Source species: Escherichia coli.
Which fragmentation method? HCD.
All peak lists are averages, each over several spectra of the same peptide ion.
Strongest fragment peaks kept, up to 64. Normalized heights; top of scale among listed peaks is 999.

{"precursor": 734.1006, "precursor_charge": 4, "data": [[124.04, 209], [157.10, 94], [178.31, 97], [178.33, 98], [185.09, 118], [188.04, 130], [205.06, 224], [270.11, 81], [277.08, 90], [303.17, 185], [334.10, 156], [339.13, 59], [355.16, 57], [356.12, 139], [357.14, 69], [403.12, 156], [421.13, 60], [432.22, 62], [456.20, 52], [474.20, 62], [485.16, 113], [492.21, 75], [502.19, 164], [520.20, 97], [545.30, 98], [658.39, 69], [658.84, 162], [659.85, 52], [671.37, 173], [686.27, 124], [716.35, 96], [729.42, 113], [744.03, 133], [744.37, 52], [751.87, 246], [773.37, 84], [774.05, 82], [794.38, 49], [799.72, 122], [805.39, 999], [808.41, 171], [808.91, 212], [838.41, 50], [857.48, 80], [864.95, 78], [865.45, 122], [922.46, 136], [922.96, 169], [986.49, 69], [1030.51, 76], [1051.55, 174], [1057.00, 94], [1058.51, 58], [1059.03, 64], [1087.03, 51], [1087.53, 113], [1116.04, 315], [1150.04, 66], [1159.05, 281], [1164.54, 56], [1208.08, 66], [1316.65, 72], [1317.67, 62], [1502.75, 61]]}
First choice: GM[+15.9949]ESVPSGGGSQDIIADHQGHQAIIEQR [0.99]
Mods: oxidation on M2
Protein match: Protein TraG (traG, P33790)
Fragment assignments: 157.10 int. PS-CO, 185.09 int. PS, 205.06 b2, 270.11 b3-CH4SO, 277.08 int. M[+15.9949]E, 303.17 y2, 334.10 b3, 357.14 b4-CH4SO, 403.12 b4-H2O, 421.13 b4, 432.22 y3, 456.20 b5-CH4SO, 492.21 a5, 502.19 b5-H2O, 520.20 b5, 545.30 y4, 658.39 y5, 658.84 y11++, 686.27 b7-H2O, 716.35 y12++, 729.42 y6, 744.03 y21+++, 744.37 y21+++ iso1, 751.87 y13++, 805.39 y23+++, 808.41 y14++, 808.91 y14++ iso1, 838.41 y24+++, 857.48 y7, 864.95 y15++, 865.45 y15++ iso1, 922.46 y16++, 922.96 y16++ iso1, 986.49 y17++, 1051.55 y9, 1058.51 y19++, 1059.03 y19++ iso1, 1087.03 y20++, 1087.53 y20++ iso1, 1150.04 y22-H2O++, 1159.05 y22++, 1316.65 y11, 1502.75 y13